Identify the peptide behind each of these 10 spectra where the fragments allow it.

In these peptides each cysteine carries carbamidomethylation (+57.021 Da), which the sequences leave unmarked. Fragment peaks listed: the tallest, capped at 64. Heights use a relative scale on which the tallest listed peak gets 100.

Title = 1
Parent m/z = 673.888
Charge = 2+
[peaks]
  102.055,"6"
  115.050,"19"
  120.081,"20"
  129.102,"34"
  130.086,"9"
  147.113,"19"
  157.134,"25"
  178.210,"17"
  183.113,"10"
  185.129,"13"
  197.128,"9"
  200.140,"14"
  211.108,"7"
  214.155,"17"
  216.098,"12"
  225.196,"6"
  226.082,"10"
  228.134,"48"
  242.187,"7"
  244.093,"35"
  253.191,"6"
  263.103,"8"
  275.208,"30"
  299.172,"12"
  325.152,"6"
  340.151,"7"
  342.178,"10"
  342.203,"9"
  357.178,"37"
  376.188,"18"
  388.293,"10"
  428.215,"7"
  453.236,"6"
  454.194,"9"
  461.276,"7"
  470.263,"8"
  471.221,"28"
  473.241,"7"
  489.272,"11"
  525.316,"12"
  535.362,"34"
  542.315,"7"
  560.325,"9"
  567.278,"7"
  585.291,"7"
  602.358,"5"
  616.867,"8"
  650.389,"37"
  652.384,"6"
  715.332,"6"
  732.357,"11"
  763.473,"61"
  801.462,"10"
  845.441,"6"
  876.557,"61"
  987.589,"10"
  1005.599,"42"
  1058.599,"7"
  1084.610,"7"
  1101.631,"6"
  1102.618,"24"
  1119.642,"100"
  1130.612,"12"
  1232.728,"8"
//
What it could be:
* (ac)-AINELLDFLKK selected as M+1 (90%)
Modified residues: acetylation on the N-terminus
Share of listed intensity explained: 69%
What each peak is: imm E (102.055), imm F (120.081), y1-H2O (129.102), y1-NH3 (130.086), y1 (147.113), int IN-CO (200.140), int NE-CO (216.098), int NE-H2O (226.082), int IN (228.134), int LK (242.187), int NE (244.093), int DF (263.103), y2 (275.208), int LLD (342.203), int INE (357.178), int LDF (376.188), y3 (388.293), int INEL (470.263), int LLDF (489.272), y4 (535.362), y9^2 (560.325), y10^2 (616.867), y5 (650.389), y6 (763.473), y7 (876.557), y8-H2O (987.589), y8 (1005.599), y9-H2O (1101.631), y9-NH3 (1102.618), y9 (1119.642), y10 (1232.728)

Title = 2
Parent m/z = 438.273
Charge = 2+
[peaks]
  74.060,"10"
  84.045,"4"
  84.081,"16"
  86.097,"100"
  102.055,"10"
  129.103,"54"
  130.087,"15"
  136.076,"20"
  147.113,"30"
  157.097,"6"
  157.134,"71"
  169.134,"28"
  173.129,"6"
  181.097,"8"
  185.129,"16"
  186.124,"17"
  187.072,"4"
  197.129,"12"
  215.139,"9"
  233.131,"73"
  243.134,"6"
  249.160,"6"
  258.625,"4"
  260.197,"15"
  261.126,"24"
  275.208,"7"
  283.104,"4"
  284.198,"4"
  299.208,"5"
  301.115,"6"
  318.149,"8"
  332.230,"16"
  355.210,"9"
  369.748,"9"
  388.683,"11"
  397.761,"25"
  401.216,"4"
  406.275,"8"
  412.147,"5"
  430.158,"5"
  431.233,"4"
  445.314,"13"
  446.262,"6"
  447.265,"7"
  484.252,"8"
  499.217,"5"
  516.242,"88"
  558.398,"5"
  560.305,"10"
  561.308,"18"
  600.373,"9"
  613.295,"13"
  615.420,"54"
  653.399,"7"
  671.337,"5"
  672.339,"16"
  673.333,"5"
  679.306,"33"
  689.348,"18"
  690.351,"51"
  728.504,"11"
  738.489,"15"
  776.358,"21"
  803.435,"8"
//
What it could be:
* M(ox)LGLIGKK (99%)
Modified residues: oxidation on M1
Share of listed intensity explained: 41%
What each peak is: imm K-NH3 (84.081), imm L/I (86.097), y1-H2O (129.103), y1-NH3 (130.087), y1 (147.113), b2-CH4SO (197.129), a2 (233.131), b2 (261.126), y2 (275.208), int LGL (284.198), int IGK (299.208), b3 (318.149), y3 (332.230), precursor-CH4SO^2 (406.275), b4 (431.233), y4 (445.314), y5 (558.398), y6 (615.420), y7 (728.504)

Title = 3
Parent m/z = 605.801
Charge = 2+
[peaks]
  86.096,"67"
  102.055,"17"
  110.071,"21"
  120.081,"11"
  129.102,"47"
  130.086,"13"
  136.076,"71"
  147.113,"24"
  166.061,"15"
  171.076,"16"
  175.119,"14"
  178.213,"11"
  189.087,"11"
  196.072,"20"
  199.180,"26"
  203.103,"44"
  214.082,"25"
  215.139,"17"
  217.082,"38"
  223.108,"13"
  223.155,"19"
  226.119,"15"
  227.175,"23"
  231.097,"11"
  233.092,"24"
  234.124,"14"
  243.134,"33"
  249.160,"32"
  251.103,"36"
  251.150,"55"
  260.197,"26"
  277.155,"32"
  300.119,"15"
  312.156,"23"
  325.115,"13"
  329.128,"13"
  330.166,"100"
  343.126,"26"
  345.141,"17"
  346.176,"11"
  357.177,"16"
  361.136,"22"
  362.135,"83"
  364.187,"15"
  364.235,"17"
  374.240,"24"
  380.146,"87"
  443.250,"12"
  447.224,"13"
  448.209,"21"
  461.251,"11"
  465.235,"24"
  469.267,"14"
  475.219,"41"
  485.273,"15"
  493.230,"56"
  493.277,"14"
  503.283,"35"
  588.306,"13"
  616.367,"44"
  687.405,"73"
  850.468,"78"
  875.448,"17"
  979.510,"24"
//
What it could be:
* (ac)-STEYAIENLK selected as M+1 (90%)
Modified residues: acetylation on the N-terminus
Share of listed intensity explained: 34%
What each peak is: imm L/I (86.096), a1 (102.055), y1-H2O (129.102), y1-NH3 (130.086), imm Y (136.076), y1 (147.113), a2 (203.103), b2 (231.097), y2 (260.197), int IEN (357.177), y3 (374.240), y4-H2O (485.273), y4 (503.283), y5 (616.367), y6 (687.405), y7 (850.468), y8 (979.510)

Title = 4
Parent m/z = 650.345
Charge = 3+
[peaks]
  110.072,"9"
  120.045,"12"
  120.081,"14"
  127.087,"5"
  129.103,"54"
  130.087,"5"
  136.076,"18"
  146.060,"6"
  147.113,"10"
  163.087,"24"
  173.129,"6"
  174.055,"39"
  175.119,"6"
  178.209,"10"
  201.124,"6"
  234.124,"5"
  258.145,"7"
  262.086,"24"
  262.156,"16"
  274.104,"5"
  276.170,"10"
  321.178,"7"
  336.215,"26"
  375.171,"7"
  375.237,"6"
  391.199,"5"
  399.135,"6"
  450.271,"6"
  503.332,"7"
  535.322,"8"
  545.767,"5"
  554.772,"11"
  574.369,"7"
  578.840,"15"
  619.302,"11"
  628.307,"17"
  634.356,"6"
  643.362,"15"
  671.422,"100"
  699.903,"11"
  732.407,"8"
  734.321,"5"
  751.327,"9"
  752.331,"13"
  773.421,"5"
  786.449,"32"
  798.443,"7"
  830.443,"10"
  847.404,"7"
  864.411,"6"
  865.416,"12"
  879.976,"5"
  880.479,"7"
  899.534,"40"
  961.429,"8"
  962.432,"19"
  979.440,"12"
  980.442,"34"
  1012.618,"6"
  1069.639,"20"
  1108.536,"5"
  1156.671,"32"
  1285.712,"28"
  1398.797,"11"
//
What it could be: not identified

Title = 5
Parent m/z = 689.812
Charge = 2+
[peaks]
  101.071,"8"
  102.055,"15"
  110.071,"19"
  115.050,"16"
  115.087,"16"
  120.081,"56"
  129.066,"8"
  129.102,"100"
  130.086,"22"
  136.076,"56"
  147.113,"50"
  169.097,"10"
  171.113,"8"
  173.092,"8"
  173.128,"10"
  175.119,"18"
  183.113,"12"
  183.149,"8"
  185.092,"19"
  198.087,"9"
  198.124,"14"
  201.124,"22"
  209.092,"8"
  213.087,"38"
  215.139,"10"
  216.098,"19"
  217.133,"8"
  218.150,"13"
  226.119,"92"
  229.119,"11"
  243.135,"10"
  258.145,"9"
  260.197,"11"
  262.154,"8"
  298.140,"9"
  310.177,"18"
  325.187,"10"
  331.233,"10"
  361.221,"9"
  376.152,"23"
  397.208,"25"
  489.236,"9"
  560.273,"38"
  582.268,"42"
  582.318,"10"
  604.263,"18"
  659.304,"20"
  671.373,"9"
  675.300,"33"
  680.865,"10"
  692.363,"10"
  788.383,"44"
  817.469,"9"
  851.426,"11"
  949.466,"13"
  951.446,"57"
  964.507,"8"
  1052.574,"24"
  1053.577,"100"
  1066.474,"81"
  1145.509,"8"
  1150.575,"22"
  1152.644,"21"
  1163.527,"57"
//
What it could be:
* (ac)-ATPDYIDYSYK selected as M+1 (90%)
Modified residues: acetylation on the N-terminus
Share of listed intensity explained: 45%
What each peak is: y1-H2O (129.102), y1-NH3 (130.086), imm Y (136.076), y1 (147.113), y2 (310.177), int PDY (376.152), y3 (397.208), int PDYI (489.236), y4 (560.273), y9^2 (582.268), int PDYID (604.263), y5 (675.300), y6 (788.383), y7 (951.446), y8 (1066.474), y9-H2O (1145.509), y9 (1163.527)

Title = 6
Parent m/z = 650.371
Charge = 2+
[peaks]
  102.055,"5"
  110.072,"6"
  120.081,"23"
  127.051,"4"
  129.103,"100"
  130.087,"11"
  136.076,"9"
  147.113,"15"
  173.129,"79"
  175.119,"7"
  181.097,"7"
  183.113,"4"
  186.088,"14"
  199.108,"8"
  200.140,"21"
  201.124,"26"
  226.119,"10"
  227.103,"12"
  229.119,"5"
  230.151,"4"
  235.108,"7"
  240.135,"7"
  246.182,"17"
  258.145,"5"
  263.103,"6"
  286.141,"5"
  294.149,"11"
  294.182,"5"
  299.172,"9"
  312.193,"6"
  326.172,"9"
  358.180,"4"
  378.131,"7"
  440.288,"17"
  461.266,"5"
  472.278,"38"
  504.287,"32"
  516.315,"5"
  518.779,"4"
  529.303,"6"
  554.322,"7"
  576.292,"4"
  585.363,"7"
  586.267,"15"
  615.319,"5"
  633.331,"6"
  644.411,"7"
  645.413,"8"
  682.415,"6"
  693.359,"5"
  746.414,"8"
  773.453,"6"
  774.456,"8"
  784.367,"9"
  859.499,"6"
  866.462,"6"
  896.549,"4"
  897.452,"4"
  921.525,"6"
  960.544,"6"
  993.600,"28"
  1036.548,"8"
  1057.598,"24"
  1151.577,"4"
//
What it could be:
* (ac)-AKPTILEPIM(ox)K selected as M+1 (90%)
Modified residues: acetylation on the N-terminus and oxidation on M10
Share of listed intensity explained: 41%
What each peak is: imm E (102.055), y1-H2O (129.103), y1-NH3 (130.087), y1 (147.113), y2-CH4SO (230.151), y2 (294.149), int PTI-H2O (294.182), int PTI (312.193), int PIM(ox) (358.180), y4-CH4SO (440.288), y4 (504.287), y9^2 (529.303), int PTILE (554.322), y5-H2O (615.319), y5 (633.331), y6-CH4SO (682.415), y6 (746.414), y7 (859.499), y8-CH4SO (896.549), y8 (960.544), y9-CH4SO (993.600), y9 (1057.598)

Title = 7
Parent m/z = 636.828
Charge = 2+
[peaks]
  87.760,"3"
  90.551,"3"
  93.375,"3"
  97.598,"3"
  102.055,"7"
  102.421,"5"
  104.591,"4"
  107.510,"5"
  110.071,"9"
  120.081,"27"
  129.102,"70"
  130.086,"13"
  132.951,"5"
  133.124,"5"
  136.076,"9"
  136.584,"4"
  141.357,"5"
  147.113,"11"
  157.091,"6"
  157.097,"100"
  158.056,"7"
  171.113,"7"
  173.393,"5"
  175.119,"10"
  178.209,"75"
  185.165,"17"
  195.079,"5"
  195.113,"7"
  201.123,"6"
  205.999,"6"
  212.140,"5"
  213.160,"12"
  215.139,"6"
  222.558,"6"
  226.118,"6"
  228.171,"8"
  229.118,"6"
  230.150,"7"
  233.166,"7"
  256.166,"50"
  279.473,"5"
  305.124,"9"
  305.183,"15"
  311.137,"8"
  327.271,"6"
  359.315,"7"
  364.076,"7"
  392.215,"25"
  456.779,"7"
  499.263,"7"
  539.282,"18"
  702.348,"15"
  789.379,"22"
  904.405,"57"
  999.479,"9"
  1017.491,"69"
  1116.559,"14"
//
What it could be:
* (ac)-LVLDSYFSGTK selected as M+1 (90%)
Modified residues: acetylation on the N-terminus
Share of listed intensity explained: 45%
What each peak is: imm F (120.081), y1-H2O (129.102), y1-NH3 (130.086), imm Y (136.076), y1 (147.113), y2-H2O (230.150), y3 (305.183), y4 (392.215), y5 (539.282), y6 (702.348), y7 (789.379), y8 (904.405), y9-H2O (999.479), y9 (1017.491), y10 (1116.559)

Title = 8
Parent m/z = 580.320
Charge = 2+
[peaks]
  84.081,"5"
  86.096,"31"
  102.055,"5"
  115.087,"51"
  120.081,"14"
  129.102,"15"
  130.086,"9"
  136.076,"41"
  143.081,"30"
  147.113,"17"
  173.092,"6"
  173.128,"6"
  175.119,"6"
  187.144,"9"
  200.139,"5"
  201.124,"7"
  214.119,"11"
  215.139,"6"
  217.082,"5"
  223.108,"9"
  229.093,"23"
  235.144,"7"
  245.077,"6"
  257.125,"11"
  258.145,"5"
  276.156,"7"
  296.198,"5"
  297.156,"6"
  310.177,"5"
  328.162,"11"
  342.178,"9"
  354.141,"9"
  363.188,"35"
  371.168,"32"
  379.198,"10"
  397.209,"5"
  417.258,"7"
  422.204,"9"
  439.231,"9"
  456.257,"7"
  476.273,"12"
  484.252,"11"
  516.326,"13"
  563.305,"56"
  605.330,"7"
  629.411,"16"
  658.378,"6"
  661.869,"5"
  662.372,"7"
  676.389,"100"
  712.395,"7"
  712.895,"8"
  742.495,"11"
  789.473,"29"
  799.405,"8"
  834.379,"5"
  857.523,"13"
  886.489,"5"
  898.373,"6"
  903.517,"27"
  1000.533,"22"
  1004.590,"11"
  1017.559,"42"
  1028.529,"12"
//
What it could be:
* (ac)-VNNILSISEK selected as M+1 (45%)
* (ac)-VN(deam)NILSISEK (45%)
What each peak is (best match): imm K-NH3 (84.081), imm L/I (86.096), imm E (102.055), y1-H2O (129.102), y1-NH3 (130.086), y1 (147.113), int LS-CO (173.128), int LS (201.124), int SE (217.082), int NN (229.093), y2-H2O (258.145), y2 (276.156), a3 (342.178), y3 (363.188), y4 (476.273), y5 (563.305), y6-H2O (658.378), y6 (676.389), y7 (789.473), y8-NH3 (886.489), y8 (903.517), y9-NH3 (1000.533), y9 (1017.559)

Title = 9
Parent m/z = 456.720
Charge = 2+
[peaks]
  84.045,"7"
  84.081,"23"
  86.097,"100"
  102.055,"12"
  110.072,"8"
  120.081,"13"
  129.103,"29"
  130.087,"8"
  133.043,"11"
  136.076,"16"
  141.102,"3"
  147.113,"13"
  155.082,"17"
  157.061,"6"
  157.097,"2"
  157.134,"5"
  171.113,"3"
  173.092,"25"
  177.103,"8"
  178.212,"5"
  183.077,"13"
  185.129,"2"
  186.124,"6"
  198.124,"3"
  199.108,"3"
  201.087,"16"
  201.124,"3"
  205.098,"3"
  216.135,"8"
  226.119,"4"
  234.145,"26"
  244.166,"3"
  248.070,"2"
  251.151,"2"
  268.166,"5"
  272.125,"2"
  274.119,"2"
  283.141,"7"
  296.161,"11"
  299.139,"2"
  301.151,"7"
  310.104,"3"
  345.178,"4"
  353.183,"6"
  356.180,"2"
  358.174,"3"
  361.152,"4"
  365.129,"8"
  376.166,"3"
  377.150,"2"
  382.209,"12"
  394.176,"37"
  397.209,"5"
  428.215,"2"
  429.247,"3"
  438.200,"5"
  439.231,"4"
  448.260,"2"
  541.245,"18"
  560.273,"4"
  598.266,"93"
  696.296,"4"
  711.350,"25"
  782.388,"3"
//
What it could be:
* EALGFCSK selected as M+1 (99%)
Modified residues: only the fixed ones
Share of listed intensity explained: 77%
What each peak is: imm E-H2O (84.045), imm K-NH3 (84.081), imm L/I (86.097), a1 (102.055), imm F (120.081), y1-H2O (129.103), y1-NH3 (130.087), imm C(cam) (133.043), y1 (147.113), int AL-CO (157.134), int LG (171.113), a2 (173.092), int GF-CO (177.103), b2-H2O (183.077), int AL (185.129), b2 (201.087), int GF (205.098), y2-H2O (216.135), y2 (234.145), int CS (248.070), b3-H2O (296.161), b4-H2O (353.183), y6^2 (356.180), int GFC (365.129), y3-H2O (376.166), y3-NH3 (377.150), y3 (394.176), y4 (541.245), y5 (598.266), y6 (711.350), y7 (782.388)

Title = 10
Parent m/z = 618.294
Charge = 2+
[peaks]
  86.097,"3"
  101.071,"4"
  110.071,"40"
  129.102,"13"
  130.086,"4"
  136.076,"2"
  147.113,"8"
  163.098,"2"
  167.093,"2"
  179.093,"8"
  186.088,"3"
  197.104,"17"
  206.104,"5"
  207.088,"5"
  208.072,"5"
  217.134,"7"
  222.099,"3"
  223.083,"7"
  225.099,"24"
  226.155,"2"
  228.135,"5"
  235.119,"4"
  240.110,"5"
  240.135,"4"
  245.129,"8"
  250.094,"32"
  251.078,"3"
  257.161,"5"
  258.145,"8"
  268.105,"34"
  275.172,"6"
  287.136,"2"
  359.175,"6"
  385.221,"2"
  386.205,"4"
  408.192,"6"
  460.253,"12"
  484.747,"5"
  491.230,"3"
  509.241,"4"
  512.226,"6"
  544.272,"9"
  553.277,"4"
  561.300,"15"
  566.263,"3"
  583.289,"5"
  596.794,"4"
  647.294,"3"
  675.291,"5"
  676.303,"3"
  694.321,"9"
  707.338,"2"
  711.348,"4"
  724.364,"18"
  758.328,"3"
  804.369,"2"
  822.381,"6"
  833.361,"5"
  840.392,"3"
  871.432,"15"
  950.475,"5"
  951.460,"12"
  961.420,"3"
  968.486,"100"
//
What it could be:
* (ac)-SHPFYTGQQK selected as M+1 (90%)
Modified residues: acetylation on the N-terminus
Share of listed intensity explained: 60%
What each peak is: imm Q (101.071), imm H (110.071), y1-H2O (129.102), y1-NH3 (130.086), imm Y (136.076), y1 (147.113), int GQ (186.088), int PF-CO (217.134), int HP (235.119), int PF (245.129), y2-H2O (257.161), y2-NH3 (258.145), y2 (275.172), int TGQ (287.136), y3-H2O (385.221), y3-NH3 (386.205), int PFY (408.192), y4 (460.253), y8^2 (484.747), int PFYT (509.241), y5-NH3 (544.272), y9^2 (553.277), y5 (561.300), int PFYTG (566.263), int PFYTGQ (694.321), y6-NH3 (707.338), y6 (724.364), y7 (871.432), y8-H2O (950.475), y8-NH3 (951.460), y8 (968.486)

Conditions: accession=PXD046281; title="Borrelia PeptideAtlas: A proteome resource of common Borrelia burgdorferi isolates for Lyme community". Source species: Borreliella burgdorferi. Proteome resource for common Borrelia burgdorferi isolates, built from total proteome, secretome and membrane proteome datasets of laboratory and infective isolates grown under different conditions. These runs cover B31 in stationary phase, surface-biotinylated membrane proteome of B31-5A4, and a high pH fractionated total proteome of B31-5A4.